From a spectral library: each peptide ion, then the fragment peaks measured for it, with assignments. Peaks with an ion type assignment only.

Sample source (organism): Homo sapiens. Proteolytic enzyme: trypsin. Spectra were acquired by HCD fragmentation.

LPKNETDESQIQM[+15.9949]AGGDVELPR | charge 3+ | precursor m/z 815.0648
842.438|100 "y8"
272.172|63 "y2"
913.481|53 "y9"
1060.519|33 "y10"
385.257|32 "y3"
1188.569|30 "y11"
785.419|30 "y7"
613.371|28 "y5"
514.302|26 "y4"
175.120|22 "y1"
1142.546|10 "b10"
216.098|6 "int(SQ)"
276.101|6 "int(QM[+15.9949])"
P(correct): 99%

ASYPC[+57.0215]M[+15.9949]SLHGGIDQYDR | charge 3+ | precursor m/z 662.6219
832.861|100 "y14++"
555.577|99 "y14+++"
923.419|83 "y8"
800.860|80 "y14-CH4SO++"
581.266|53 "y4"
1060.475|39 "y9"
175.119|38 "y1"
609.931|25 "y15+++"
304.129|24 "b3-H2O"
530.744|24 "y9++"
752.334|24 "y13-CH4SO++"
784.333|23 "y13++"
696.299|19 "y5"
866.398|16 "y7"
704.321|16 "y12++"
792.361|15 "y6-NH3"
159.077|14 "b2"
824.361|13 "y14-NH3++"
775.326|7 "y13-H2O++"
1173.556|7 "y10"
1260.581|7 "y11"
405.126|7 "int(PC[+57.0215]M[+15.9949])"
P(correct): 99%